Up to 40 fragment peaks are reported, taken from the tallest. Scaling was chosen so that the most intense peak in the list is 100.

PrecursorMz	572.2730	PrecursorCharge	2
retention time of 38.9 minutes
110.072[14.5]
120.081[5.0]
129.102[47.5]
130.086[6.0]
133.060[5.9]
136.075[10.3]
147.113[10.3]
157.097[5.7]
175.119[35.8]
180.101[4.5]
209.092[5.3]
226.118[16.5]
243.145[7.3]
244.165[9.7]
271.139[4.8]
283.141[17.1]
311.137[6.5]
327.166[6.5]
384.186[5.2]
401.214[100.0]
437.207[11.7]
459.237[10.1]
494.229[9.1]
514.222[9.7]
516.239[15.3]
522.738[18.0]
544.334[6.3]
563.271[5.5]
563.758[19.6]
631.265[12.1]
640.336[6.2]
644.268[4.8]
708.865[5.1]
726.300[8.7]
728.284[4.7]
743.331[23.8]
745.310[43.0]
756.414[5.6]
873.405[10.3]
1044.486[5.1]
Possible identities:
- VGNKNDDPER | almost certain
Modified residues: none
Formula: C45H74N16O19
Theoretical neutral mass: 1142.5316 Da
Precursor error: -0.1 ppm
Intensity explained: 71%
Cleavages seen: 8 of 9
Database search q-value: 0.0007
Protein match: Ras-related protein Rab-35 (Rab35, Q6PHN9)
Location: 118-127
Species: Mus musculus
Specificity: one end was not made by the enzyme
Residues the ladder does not order: P8-E9
Matched peaks:
mz,ion
129.10,a2
157.10,b2
175.12,y1
243.15,a3
271.14,b3
384.19,y3-NH3
401.21,y3
437.21,y7(2+)
494.23,y8(2+)
514.22,y9-NH3(2+)
516.24,y4
522.74,y9(2+)
563.27,parent-H2O(2+)
563.76,parent-NH3(2+)
631.27,y5
726.30,b7-NH3
728.28,y6-NH3
743.33,b7
745.31,y6
873.41,y7

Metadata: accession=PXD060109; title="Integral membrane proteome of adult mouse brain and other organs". The biological material was derived from Mus musculus. Sample conditions: genotype: wild type; material: lung; extract: integral membrane fraction (carbonate-extracted); time: adult. The proteins had been digested by trypsin.